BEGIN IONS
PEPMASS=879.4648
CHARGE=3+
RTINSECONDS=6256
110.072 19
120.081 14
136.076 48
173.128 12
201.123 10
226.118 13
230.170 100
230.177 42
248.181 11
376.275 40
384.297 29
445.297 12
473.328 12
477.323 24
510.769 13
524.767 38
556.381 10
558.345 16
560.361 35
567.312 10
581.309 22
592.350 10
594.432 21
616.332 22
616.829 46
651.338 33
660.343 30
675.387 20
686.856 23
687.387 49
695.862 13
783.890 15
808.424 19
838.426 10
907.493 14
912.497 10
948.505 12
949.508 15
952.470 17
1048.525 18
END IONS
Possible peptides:
1. [+229.1629]-TVQEPQGSMSIAASLVSEDTK[+229.1629] (prob. 90%)
Elemental formula: C106[13C]8H192N26[15N]2O40S
Calculated mass: 2635.3780 Da
Mass error: -2.1 ppm
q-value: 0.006
Protein match: RAB11-binding protein RELCH (RELCH, Q9P260)
Residues: 1171-1191
Protein's organism: Homo sapiens
Matched peaks: {"intact tag": 230.170, "y1": 376.275, "y2": 477.323, "b3": 558.345, "y9-17^2": 581.309, "y3": 592.350, "y10-17^2": 616.829, "b4": 687.387, "y5": 808.424, "y6": 907.493, "b6": 912.497}

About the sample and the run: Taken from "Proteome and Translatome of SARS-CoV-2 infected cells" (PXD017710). Taxonomy: Homo sapiens. Sample conditions: run type: fraction series; material: cells; fraction: 4. enzyme=trypsin. Peptides were fragmented with HCD and the spectra were recorded on Q Exactive HF.